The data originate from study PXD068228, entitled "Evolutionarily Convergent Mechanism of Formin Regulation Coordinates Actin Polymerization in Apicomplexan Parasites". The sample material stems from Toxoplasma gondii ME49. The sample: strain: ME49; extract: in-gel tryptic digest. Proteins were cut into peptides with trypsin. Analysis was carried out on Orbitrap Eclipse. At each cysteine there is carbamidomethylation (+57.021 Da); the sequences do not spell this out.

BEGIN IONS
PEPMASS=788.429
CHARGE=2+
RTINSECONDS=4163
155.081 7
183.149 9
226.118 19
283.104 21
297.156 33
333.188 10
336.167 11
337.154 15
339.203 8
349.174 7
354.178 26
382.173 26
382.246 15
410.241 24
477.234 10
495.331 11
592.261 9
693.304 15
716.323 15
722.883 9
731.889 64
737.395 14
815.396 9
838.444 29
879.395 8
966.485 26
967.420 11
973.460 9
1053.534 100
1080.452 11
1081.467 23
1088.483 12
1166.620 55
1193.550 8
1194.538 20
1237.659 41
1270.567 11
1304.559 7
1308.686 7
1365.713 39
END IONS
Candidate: LPGAALSQTSFAVASR, secure
PTMs: none | Bonds covered: 9 of 15 | Protein's organism: Toxoplasma gondii | Precursor neutral mass: 1574.843 Da | Order not shown by the fragments: S7-Q8, S10-V13, A14-R16
Peaks accounted for: 155.081 internal PG; 183.149 a2; 226.118 internal PGA; 297.156 internal PGAA; 333.188 y3; 339.203 b4; 382.246 a5; 410.241 b5; 722.883 y15-H2O^2; 731.889 y15^2; 737.395 y7; 838.444 y8; 1053.534 y10; 1166.620 y11; 1237.659 y12; 1308.686 y13; 1365.713 y14